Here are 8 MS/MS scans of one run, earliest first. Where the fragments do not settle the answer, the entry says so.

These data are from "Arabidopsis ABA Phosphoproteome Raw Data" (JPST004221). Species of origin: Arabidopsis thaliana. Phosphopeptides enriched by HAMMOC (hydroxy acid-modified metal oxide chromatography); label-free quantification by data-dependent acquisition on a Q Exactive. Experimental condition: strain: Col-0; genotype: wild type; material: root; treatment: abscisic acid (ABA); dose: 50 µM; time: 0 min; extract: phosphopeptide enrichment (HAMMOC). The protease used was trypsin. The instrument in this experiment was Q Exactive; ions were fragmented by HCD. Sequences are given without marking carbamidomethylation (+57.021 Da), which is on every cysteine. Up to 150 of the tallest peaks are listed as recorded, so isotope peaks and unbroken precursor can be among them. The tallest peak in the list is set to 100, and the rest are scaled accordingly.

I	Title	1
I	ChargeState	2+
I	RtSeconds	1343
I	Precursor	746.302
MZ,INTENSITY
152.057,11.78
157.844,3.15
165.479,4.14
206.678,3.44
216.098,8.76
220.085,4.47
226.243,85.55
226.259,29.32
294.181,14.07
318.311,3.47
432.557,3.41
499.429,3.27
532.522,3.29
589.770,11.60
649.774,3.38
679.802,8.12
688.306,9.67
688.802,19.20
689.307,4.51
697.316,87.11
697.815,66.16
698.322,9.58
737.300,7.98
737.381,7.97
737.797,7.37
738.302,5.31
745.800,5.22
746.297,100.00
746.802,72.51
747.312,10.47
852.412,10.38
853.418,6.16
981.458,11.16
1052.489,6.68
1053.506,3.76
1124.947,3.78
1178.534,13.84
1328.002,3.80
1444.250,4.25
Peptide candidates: {"TNGS[Phospho]AEDGEKEFK": "very high, 99%"}
Ion assignments:
294.181 y2
737.381 y6
852.412 y7
981.458 y8
1052.489 y9
216.098 b2
1178.534 y11-H3PO4
589.770 y11-H3PO4++
697.316 p-H3PO4++
737.300 p-H2O++
697.815 p-H3PO4++ isotope
698.322 p-H3PO4++ 2nd isotope
737.797 p-H2O++ isotope
738.302 p-H2O++ 2nd isotope
853.418 y7 isotope

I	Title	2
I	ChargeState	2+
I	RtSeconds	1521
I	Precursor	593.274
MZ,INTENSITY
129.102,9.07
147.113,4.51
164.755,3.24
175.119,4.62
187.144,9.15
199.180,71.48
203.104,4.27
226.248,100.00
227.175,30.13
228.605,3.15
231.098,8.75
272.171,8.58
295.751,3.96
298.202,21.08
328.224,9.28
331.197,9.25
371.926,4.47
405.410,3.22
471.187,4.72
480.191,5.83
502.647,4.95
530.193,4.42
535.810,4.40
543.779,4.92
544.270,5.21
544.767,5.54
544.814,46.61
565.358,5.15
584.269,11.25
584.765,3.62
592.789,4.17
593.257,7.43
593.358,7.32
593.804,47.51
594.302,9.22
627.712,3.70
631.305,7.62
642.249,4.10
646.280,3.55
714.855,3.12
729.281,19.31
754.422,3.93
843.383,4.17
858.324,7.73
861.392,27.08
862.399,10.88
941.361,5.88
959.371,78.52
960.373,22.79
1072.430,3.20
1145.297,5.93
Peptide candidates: {"LITESSGS[Phospho]PSK": "moderate, 80%", "LITESS[Phospho]GSPSK": "very low, 20%"}
Ion assignments (first sequence):
147.113 y1
331.197 y3
642.249 y6
729.281 y7
858.324 y8
959.371 y9
480.191 y9++
227.175 b2
328.224 b3
129.102 y1-H2O
544.270 y6-H3PO4
631.305 y7-H3PO4
861.392 y9-H3PO4
941.361 y9-H2O
471.187 y9-H2O++
199.180 a2
584.269 p-H2O++
203.104 int. TE-CO
231.098 int. TE
584.765 p-H2O++ isotope
862.399 y9-H3PO4 isotope
960.373 y9 isotope

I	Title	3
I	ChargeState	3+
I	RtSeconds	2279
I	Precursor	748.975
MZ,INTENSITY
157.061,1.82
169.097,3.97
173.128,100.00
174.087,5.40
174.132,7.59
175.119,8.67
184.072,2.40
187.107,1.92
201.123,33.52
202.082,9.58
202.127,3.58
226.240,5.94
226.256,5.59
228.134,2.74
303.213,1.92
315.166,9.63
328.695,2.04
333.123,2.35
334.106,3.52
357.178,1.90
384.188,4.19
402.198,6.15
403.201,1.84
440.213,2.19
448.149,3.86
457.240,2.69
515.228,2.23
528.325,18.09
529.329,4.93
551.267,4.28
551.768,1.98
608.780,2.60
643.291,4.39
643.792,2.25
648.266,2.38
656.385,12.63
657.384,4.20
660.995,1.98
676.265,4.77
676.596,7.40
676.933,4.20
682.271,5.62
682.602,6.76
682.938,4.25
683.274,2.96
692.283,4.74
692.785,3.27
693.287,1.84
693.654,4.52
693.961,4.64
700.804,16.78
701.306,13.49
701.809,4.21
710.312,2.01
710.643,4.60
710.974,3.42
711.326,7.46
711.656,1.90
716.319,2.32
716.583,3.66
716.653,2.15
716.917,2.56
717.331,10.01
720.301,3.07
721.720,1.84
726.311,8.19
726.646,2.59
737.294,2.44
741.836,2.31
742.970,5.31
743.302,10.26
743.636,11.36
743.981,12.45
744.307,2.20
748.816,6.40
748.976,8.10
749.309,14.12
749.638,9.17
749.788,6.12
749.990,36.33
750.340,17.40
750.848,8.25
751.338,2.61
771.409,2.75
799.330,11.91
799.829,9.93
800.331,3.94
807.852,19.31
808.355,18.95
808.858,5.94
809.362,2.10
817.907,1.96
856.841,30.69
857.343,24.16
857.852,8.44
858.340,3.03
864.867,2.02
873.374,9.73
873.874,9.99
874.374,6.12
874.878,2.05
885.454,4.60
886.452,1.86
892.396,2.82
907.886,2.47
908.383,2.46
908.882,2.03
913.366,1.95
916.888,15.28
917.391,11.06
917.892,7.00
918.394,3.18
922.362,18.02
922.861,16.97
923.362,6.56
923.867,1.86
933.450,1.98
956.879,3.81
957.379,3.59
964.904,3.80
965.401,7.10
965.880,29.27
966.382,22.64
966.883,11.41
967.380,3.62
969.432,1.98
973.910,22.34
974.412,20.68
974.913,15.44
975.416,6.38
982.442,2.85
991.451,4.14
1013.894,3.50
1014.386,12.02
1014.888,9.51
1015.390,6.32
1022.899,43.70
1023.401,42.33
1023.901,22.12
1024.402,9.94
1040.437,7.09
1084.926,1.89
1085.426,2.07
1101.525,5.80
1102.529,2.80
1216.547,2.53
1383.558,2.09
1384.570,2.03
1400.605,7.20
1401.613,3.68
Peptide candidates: {"SLNSMDVDS[Phospho]DSENDQPQKR": "very high, 99%"}
Ion assignments:
175.119 y1
303.213 y2
528.325 y4
656.385 y5
328.695 y5++
771.409 y6
885.454 y7
1101.525 y9
551.267 y9++
1216.547 y10
608.780 y10++
1383.558 y11
692.283 y11++
799.330 y13++
856.841 y14++
922.362 y15++
965.880 y16++
1022.899 y17++
682.271 y17+++
201.123 b2
315.166 b3
402.198 b4
648.266 b6
643.291 y11-H3PO4++
1400.605 y12-H3PO4
700.804 y12-H3PO4++
807.852 y14-H3PO4++
873.374 y15-H3PO4++
916.888 y16-H3PO4++
956.879 y16-H2O++
973.910 y17-H3PO4++
1013.894 y17-H2O++
1014.386 y17-NH3++
384.188 b4-H2O
515.228 b5-H2O
173.128 a2
716.319 p-H3PO4+++
742.970 p-H2O+++
743.302 p-NH3+++
748.976 p+++
174.087 int. NS-CO
184.072 int. NS-H2O
202.082 int. NS
228.134 int. LN
333.123 int. NSM
334.106 int. SMD
448.149 int. NSMD
174.132 a2 isotope
202.127 b2 isotope
403.201 b4 isotope
529.329 y4 isotope
551.768 y9++ isotope
643.792 y11-H3PO4++ isotope
657.384 y5 isotope
682.602 y17+++ isotope
682.938 y17+++ 2nd isotope
683.274 y17+++ 3rd isotope
692.785 y11++ isotope
693.287 y11++ 2nd isotope
701.306 y12-H3PO4++ isotope
701.809 y12-H3PO4++ 2nd isotope
716.653 p-H3PO4+++ isotope
743.636 p-NH3+++ isotope
749.309 p+++ isotope
749.638 p+++ 2nd isotope
799.829 y13++ isotope
800.331 y13++ 2nd isotope
808.355 y14-H3PO4++ isotope
808.858 y14-H3PO4++ 2nd isotope
809.362 y14-H3PO4++ 3rd isotope
857.343 y14++ isotope
857.852 y14++ 2nd isotope
873.874 y15-H3PO4++ isotope
874.374 y15-H3PO4++ 2nd isotope
874.878 y15-H3PO4++ 3rd isotope
886.452 y7 isotope
917.391 y16-H3PO4++ isotope
917.892 y16-H3PO4++ 2nd isotope
918.394 y16-H3PO4++ 3rd isotope
922.861 y15++ isotope
923.362 y15++ 2nd isotope
923.867 y15++ 3rd isotope
957.379 y16-H2O++ isotope
966.382 y16++ isotope
966.883 y16++ 2nd isotope
967.380 y16++ 3rd isotope
974.412 y17-H3PO4++ isotope
974.913 y17-H3PO4++ 2nd isotope
975.416 y17-H3PO4++ 3rd isotope
1014.888 y17-NH3++ isotope
1015.390 y17-NH3++ 2nd isotope
1023.401 y17++ isotope
1023.901 y17++ 2nd isotope
1024.402 y17++ 3rd isotope
1102.529 y9 isotope
1384.570 y11 isotope
1401.613 y12-H3PO4 isotope

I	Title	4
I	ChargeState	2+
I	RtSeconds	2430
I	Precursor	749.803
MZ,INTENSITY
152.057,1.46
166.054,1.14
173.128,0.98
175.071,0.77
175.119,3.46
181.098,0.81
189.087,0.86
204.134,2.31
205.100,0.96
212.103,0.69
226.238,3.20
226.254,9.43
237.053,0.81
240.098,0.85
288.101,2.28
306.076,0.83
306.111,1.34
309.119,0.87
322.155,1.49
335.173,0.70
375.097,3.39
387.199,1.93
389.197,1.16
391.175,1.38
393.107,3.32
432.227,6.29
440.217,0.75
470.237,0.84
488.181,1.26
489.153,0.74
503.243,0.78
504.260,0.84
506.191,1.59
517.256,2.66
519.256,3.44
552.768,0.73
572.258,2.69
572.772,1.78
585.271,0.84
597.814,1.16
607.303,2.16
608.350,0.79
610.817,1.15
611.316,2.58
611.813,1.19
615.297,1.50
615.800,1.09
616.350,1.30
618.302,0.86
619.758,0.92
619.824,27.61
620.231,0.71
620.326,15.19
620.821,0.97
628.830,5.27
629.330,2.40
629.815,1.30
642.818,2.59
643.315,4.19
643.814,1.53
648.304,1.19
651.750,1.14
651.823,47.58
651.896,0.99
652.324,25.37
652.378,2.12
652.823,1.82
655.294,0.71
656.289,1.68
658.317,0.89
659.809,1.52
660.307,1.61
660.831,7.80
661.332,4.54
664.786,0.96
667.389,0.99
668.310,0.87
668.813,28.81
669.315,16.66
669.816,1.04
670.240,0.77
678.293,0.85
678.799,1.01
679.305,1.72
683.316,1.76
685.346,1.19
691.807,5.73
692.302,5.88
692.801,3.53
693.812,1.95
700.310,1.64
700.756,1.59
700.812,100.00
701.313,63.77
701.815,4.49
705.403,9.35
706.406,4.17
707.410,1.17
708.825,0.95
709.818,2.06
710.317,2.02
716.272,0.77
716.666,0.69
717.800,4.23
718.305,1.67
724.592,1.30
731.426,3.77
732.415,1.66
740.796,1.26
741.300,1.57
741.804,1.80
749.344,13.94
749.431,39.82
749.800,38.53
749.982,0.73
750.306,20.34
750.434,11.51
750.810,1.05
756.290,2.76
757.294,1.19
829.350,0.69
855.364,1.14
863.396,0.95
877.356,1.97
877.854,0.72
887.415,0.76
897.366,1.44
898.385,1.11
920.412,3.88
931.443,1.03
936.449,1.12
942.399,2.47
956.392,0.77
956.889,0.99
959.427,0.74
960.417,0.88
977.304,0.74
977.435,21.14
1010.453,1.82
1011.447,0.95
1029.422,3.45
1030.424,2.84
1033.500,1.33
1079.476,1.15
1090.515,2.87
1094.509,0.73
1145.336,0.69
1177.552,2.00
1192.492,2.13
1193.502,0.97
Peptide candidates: {"TMRNS[Phospho]LNIS[Phospho]M[Oxidation]R": "very high, 98%"}
Ion assignments:
175.119 y1
322.155 y2
489.153 y3
389.197 b3
503.243 b4
670.240 b5
897.366 b7
1010.453 b8
391.175 y3-H3PO4
504.260 y4-H3PO4
618.302 y5-H3PO4
898.385 y7-H3PO4
572.258 b5-H3PO4
685.346 b6-H3PO4
1079.476 b9-H3PO4
205.100 a2
700.812 p-H3PO4++
717.800 p-CH4SO++
740.796 p-H2O++
749.800 p++
701.313 p-H3PO4++ isotope
701.815 p-H3PO4++ 2nd isotope
718.305 p-CH4SO++ isotope
741.300 p-H2O++ isotope
741.804 p-H2O++ 2nd isotope
750.306 p++ isotope
750.810 p++ 2nd isotope

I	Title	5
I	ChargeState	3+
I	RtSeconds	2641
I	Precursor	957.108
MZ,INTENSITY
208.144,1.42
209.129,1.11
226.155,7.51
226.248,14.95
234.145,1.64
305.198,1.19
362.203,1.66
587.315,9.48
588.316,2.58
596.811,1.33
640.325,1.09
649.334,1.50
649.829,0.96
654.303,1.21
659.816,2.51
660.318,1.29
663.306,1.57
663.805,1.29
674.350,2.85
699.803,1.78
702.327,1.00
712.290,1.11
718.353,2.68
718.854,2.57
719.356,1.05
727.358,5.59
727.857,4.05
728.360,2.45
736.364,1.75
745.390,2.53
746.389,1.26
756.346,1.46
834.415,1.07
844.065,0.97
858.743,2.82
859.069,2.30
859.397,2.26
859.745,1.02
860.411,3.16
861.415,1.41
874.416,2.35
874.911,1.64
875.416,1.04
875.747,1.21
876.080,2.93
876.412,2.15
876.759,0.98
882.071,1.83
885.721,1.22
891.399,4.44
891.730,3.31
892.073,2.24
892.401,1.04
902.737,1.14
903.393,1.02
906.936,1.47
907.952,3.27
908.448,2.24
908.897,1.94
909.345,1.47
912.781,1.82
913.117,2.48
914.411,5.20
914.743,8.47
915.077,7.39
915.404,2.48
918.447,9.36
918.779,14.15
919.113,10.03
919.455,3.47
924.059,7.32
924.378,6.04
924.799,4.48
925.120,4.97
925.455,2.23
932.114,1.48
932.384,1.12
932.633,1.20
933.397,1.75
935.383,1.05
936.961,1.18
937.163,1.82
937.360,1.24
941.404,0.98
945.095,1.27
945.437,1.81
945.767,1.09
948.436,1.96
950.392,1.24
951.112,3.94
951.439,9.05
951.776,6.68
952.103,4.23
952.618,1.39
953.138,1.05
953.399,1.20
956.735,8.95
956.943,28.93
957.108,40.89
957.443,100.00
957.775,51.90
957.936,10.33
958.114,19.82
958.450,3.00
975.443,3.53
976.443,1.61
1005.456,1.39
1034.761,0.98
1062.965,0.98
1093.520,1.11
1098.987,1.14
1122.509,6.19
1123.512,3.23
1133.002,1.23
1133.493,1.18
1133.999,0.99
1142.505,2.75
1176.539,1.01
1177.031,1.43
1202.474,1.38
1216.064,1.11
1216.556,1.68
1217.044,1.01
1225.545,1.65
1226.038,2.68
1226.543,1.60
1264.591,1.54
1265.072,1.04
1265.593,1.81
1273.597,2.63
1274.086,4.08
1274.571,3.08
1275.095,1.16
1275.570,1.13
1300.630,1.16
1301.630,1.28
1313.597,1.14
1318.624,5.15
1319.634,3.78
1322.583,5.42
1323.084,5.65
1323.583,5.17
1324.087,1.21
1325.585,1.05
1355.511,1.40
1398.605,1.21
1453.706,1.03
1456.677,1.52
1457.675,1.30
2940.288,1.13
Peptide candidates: {"KPPPPPPHTSSS[Phospho]SSSPVFDDASPQQSK": "very low, 25%", "KPPPPPPHTSS[Phospho]SSSSPVFDDASPQQSK": "very low, 20%", "KPPPPPPHTS[Phospho]SSSSSPVFDDASPQQSK": "very low, 20%", "KPPPPPPHT[Phospho]SSSSSSPVFDDASPQQSK": "very low, 15%", "anything else": "very low, 20%"}
Ion assignments (first sequence):
234.145 y2
362.203 y3
587.315 y5
674.350 y6
745.390 y7
860.411 y8
975.443 y9
1122.509 y10
1318.624 y12
659.816 y12++
1225.545 y23++
1322.583 y25++
914.411 y26+++
226.155 b2
874.416 b17++
1005.456 b19++
1062.965 b20++
1300.630 y12-H2O
1176.539 y23-H3PO4++
1265.072 y24-H2O++
1273.597 y25-H3PO4++
1313.597 y25-H2O++
208.144 b2-H2O
209.129 b2-NH3
305.198 b3-H2O
596.811 b12-H3PO4++
640.325 b13-H3PO4++
1453.706 b15-H3PO4
727.358 b15-H3PO4++
1133.002 b22-H2O++
951.112 p-H2O+++
951.439 p-NH3+++
957.108 p+++
588.316 y5 isotope
660.318 y12++ isotope
727.857 b15-H3PO4++ isotope
728.360 b15-H3PO4++ 2nd isotope
746.389 y7 isotope
861.415 y8 isotope
874.911 b17++ isotope
875.416 b17++ 2nd isotope
914.743 y26+++ isotope
915.077 y26+++ 2nd isotope
915.404 y26+++ 3rd isotope
951.776 p-NH3+++ isotope
952.103 p-NH3+++ 2nd isotope
957.443 p+++ isotope
957.775 p+++ 2nd isotope
958.114 p+++ 3rd isotope
976.443 y9 isotope
1123.512 y10 isotope
1177.031 y23-H3PO4++ isotope
1226.038 y23++ isotope
1226.543 y23++ 2nd isotope
1301.630 y12-H2O isotope
1319.634 y12 isotope
1323.084 y25++ isotope
1323.583 y25++ 2nd isotope
1324.087 y25++ 3rd isotope

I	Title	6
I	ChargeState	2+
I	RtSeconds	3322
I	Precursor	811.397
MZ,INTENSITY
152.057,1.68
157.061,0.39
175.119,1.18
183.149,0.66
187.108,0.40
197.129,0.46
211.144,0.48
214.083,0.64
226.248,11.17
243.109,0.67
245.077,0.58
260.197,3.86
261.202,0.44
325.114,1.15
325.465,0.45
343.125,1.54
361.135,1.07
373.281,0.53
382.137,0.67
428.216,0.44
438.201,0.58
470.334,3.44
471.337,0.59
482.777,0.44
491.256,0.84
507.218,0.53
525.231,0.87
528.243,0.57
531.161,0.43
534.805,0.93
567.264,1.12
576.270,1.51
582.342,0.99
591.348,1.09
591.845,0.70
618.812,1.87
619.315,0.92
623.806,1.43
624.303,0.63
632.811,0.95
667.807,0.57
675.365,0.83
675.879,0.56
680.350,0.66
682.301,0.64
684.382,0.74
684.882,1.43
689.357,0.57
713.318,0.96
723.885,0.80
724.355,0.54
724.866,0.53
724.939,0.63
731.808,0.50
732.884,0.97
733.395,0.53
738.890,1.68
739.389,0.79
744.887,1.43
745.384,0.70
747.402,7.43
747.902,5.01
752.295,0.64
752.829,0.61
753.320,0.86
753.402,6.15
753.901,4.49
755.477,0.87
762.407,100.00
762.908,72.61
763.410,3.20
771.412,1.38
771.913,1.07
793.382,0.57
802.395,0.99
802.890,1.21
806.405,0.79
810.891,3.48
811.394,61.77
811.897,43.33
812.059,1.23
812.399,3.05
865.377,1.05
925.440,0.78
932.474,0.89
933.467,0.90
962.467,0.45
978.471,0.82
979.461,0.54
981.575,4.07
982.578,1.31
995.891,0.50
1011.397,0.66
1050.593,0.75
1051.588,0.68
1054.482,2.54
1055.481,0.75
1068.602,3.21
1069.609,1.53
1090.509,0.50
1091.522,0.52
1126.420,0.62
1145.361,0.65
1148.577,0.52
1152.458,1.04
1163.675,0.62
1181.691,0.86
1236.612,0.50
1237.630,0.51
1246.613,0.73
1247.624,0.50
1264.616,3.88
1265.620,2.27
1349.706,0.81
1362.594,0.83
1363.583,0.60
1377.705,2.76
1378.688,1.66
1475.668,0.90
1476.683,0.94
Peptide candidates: {"S[Phospho]SGEISPEREPLIK": "moderate, 70%", "SS[Phospho]GEISPEREPLIK": "very low, 25%"}
Ion assignments (first sequence):
260.197 y2
373.281 y3
470.334 y4
755.477 y6
981.575 y8
1068.602 y9
534.805 y9++
1181.691 y10
591.348 y10++
684.382 y12++
1152.458 b10
1362.594 b12
1475.668 b13
482.777 y8-NH3++
1050.593 y9-H2O
1163.675 y10-H2O
157.061 b2-H3PO4
214.083 b3-H3PO4
343.125 b4-H3PO4
925.440 b9-H3PO4
1054.482 b10-H3PO4
576.270 b11-H3PO4++
1264.616 b12-H3PO4
632.811 b12-H3PO4++
1377.705 b13-H3PO4
689.357 b13-H3PO4++
762.407 p-H3PO4++
802.395 p-H2O++
802.890 p-NH3++
811.394 p++
183.149 int. PL-CO
211.144 int. PL
261.202 y2 isotope
471.337 y4 isotope
591.845 y10++ isotope
762.908 p-H3PO4++ isotope
763.410 p-H3PO4++ 2nd isotope
811.897 p++ isotope
812.399 p++ 2nd isotope
982.578 y8 isotope
1051.588 y9-H2O isotope
1055.481 b10-H3PO4 isotope
1069.609 y9 isotope
1265.620 b12-H3PO4 isotope
1476.683 b13 isotope

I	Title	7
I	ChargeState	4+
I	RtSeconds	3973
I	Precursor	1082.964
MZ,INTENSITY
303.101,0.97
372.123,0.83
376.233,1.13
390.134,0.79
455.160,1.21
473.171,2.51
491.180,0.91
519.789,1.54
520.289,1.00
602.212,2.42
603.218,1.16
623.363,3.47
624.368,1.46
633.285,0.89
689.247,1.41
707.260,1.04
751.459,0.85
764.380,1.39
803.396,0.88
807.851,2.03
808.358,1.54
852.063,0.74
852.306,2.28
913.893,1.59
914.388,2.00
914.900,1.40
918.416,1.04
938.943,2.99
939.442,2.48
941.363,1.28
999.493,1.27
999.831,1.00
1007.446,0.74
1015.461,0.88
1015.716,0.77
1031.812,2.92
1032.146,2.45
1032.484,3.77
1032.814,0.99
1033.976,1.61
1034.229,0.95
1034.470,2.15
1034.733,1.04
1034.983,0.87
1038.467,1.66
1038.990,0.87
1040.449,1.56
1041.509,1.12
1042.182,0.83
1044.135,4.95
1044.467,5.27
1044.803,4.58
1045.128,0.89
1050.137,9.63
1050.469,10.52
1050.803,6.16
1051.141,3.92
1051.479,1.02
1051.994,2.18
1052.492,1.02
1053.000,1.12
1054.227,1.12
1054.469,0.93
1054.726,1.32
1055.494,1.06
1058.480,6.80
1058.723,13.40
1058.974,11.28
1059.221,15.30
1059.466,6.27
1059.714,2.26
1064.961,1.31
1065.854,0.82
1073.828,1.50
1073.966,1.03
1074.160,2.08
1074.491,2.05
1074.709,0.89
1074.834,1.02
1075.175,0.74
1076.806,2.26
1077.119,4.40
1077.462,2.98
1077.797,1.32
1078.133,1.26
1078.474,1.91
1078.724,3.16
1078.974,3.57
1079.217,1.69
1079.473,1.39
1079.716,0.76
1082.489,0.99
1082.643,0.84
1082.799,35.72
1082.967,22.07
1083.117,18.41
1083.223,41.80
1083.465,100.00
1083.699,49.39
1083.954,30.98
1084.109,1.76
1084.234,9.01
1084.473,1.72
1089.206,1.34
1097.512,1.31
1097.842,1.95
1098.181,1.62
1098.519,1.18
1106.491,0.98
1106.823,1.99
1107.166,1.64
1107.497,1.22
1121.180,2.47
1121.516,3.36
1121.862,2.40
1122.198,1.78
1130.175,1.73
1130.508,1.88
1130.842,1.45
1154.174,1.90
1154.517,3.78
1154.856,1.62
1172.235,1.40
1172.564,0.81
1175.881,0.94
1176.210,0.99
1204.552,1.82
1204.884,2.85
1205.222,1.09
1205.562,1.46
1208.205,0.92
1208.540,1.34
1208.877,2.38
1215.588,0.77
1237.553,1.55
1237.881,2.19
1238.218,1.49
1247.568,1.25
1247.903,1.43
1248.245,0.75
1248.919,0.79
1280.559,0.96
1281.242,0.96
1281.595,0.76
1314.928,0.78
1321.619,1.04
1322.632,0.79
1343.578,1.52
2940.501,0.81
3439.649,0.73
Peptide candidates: {"[Acetyl]-MESTESYAAGS[Phospho]PEELAKRS[Phospho]PEPHDSSEADSAEKPTHIR": "high, 90%"}
Ion assignments:
623.363 y5
751.459 y6
376.233 y6++
519.789 y9++
764.380 y14++
938.943 y17++
1051.994 y19++
852.063 y22+++
1031.812 y27+++
1106.491 y29+++
1130.175 y30+++
1208.205 y32+++
1007.446 y36++++
303.101 b2
390.134 b3
491.180 b4
707.260 b6
941.363 b8
1204.552 y21-H2O++
372.123 b3-H2O
473.171 b4-H2O
602.212 b5-H2O
689.247 b6-H2O
852.306 b7-H2O
1064.961 b19-H3PO4++
1058.480 p-H3PO4++++
1082.967 p++++
520.289 y9++ isotope
603.218 b5-H2O isotope
624.368 y5 isotope
939.442 y17++ isotope
1032.146 y27+++ isotope
1032.484 y27+++ 2nd isotope
1032.814 y27+++ 3rd isotope
1052.492 y19++ isotope
1053.000 y19++ 2nd isotope
1058.723 p-H3PO4++++ isotope
1058.974 p-H3PO4++++ 2nd isotope
1059.221 p-H3PO4++++ 3rd isotope
1083.223 p++++ isotope
1083.465 p++++ 2nd isotope
1106.823 y29+++ isotope
1107.166 y29+++ 2nd isotope
1107.497 y29+++ 3rd isotope
1130.508 y30+++ isotope
1130.842 y30+++ 2nd isotope
1208.540 y32+++ isotope
1208.877 y32+++ 2nd isotope

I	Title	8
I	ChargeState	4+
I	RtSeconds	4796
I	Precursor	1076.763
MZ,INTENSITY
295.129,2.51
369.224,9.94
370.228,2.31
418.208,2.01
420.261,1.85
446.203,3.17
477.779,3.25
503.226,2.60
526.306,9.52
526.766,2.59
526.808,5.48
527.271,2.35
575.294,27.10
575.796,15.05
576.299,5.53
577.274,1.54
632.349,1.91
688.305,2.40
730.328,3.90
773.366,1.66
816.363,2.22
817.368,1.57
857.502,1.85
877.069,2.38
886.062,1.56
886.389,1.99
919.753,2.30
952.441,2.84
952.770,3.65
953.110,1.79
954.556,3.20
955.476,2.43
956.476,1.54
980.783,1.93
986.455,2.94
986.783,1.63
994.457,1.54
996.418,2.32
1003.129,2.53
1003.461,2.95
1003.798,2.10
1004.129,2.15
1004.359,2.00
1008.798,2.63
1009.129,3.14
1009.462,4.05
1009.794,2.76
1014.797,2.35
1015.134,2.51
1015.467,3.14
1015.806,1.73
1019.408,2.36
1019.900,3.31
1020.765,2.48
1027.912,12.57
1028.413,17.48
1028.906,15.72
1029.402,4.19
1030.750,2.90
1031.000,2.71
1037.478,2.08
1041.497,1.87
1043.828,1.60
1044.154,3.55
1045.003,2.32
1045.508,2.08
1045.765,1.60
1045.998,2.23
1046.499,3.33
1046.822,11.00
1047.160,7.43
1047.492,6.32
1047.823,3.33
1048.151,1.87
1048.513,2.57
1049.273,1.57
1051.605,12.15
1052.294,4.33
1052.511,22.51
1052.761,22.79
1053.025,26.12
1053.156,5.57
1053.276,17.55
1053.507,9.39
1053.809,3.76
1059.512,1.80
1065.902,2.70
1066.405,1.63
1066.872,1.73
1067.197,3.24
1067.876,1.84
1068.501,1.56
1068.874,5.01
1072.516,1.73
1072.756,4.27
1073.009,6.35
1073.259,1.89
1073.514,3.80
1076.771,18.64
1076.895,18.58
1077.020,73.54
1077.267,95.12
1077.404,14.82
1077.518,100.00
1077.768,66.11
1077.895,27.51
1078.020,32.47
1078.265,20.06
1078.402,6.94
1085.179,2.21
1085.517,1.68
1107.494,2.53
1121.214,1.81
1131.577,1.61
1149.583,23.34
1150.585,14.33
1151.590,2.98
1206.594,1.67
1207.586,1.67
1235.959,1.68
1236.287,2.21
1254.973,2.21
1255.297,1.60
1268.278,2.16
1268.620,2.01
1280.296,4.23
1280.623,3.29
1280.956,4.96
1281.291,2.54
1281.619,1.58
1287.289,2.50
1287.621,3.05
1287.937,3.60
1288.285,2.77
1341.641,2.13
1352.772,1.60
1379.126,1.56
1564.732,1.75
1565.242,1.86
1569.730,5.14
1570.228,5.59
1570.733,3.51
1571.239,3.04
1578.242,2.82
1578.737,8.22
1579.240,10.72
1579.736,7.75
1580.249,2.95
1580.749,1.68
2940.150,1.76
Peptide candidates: {"AGGPYGGQQQYWQQQNASRPSDNHVVTSLPPPKPPS[Phospho]PPR": "high, 90%"}
Ion assignments:
369.224 y3
730.328 y6
955.476 y8
526.766 y9++
1149.583 y10
575.294 y10++
446.203 b5
503.226 b6
688.305 b8
816.363 b9
1107.494 b11
886.062 b24+++
1014.797 b28+++
1578.242 b29++
632.349 y6-H3PO4
857.502 y8-H3PO4
954.556 y9-H3PO4
477.779 y9-H3PO4++
1051.605 y10-H3PO4
1131.577 y10-H2O
526.306 y10-H3PO4++
1352.772 y13-H3PO4
1569.730 b29-NH3++
418.208 a5
1072.516 p-NH3++++
1076.771 p++++
420.261 int. PPPK
370.228 y3 isotope
526.808 y10-H3PO4++ isotope
527.271 y9++ isotope
575.796 y10++ isotope
576.299 y10++ 2nd isotope
817.368 b9 isotope
956.476 y8 isotope
1015.134 b28+++ isotope
1015.467 b28+++ 2nd isotope
1015.806 b28+++ 3rd isotope
1077.020 p++++ isotope
1077.267 p++++ 2nd isotope
1077.518 p++++ 3rd isotope
1150.585 y10 isotope
1151.590 y10 2nd isotope
1570.228 b29-NH3++ isotope
1570.733 b29-NH3++ 2nd isotope
1571.239 b29-NH3++ 3rd isotope
1578.737 b29++ isotope
1579.240 b29++ 2nd isotope
1579.736 b29++ 3rd isotope